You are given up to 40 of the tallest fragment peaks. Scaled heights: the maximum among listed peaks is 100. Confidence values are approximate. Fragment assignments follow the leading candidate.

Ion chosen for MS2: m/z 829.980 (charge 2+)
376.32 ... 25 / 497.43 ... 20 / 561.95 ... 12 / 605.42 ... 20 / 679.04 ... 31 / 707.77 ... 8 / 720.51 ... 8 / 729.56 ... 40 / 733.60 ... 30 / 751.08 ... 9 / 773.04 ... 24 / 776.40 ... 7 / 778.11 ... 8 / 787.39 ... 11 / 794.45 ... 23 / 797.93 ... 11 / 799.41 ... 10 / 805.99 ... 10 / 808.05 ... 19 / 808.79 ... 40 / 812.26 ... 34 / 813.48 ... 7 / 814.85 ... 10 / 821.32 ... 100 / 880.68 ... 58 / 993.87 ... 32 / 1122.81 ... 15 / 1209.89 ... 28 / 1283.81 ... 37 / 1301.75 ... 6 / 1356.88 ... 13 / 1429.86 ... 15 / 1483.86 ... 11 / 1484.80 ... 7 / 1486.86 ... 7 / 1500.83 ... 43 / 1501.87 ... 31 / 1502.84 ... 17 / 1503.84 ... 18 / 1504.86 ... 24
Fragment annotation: 376.32 -> y1, 733.60 -> y2, 880.68 -> y3, 993.87 -> y4, 1122.81 -> y5, 561.95 -> y5++, 1209.89 -> y6, 605.42 -> y6++, 1356.88 -> y7, 679.04 -> y7++, 729.56 -> y8++, 773.04 -> y9++, 1283.81 -> b9, 720.51 -> y8-H2O++, 821.32 -> prec-H2O++
Best hit: NSTFSEIFK(tmt)K(tmt) (99%)
Formula: C71[13C]8H125N15[15N]2O21 | Matched intensity: 54% | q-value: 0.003 | Source protein: Transketolase (TKT, P29401) | Location: 344-353 | Species: Homo sapiens

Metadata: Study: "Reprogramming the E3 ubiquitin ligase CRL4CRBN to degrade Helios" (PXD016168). The specimen is from Homo sapiens. The proteins underwent trypsin digestion. Data were collected with CID fragmentation on Orbitrap Fusion Lumos. Fragments were measured at unit resolution, so match them within 0.5 m/z.